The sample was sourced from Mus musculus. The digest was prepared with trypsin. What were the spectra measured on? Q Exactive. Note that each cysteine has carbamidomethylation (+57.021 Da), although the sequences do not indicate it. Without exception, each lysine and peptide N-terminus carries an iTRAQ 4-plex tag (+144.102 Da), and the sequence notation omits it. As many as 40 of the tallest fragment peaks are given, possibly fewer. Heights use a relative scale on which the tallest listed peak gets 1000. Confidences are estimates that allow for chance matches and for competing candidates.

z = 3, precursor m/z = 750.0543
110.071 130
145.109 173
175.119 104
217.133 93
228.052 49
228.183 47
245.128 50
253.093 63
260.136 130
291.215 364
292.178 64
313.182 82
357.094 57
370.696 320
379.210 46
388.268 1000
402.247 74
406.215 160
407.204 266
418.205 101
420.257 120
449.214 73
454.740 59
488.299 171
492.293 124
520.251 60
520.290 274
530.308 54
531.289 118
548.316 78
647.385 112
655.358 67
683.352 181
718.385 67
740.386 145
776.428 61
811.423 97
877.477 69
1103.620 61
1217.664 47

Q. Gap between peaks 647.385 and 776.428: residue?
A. Delta = 129.043; match: glutamate (E) (residue mass 129.043).

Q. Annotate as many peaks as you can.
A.
mz,ion
291.215,y1
420.257,y2
548.316,y3
647.385,y4
776.428,y5
877.477,y6
292.178,b1
488.299,b3
313.182,b4^2+
740.386,b5
370.696,b5^2+
811.423,b6
406.215,b6^2+
454.740,b7^2+
402.247,y2-H2O
530.308,y3-H2O
531.289,y3-NH3
217.133,int(PF-CO)
245.128,int(PF)
253.093,int(HD)
449.214,int(PVHD)
520.251,int(PVHDA)
110.071,immonium H
145.109,intact tag

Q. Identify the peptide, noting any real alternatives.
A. FPVHDAPFTNTTEVQEK
Confidence: secure